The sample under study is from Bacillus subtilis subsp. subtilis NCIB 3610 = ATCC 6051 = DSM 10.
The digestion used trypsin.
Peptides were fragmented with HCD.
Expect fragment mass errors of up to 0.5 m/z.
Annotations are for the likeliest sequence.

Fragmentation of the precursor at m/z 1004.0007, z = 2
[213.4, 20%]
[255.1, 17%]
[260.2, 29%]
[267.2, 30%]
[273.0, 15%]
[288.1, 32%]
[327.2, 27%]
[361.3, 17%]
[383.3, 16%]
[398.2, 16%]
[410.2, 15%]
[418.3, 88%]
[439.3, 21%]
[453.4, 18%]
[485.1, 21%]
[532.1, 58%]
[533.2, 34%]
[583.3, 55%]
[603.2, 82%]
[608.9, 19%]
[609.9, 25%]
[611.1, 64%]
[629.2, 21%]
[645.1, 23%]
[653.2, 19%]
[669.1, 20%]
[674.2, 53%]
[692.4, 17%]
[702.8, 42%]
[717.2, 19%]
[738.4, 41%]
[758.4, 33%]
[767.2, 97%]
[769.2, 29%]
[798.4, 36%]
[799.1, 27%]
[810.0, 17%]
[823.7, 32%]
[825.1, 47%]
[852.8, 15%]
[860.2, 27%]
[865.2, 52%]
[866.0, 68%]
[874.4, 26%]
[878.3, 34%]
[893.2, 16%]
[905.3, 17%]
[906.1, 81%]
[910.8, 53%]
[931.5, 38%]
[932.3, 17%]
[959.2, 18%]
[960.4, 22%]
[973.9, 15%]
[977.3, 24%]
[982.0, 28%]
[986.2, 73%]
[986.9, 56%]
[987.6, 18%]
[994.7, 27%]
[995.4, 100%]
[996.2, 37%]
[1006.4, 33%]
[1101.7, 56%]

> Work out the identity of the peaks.
767.2: y16++, 418.3: y4+, 603.2: y6+, 906.1: b9+, 611.1: b6+, 532.1: y5+, 1101.7: y12+, 910.8: y19++, 674.2: y7+, 825.1: y17++, 702.8: b15++, 738.4: b16++, 931.5: y10+, 769.2: b8+, 260.2: y2+, 994.7: precursor-H2O++, 874.4: y9+, 361.3: y3+, 932.3: y10+ iso1

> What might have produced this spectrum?
GEATDHGTHVAGTVAANGTIK
How sure: 98%

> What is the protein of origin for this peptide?
Minor extracellular protease Vpr (vpr, P29141), residues 228 to 248.

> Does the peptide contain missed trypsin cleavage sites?
Zero missed sites.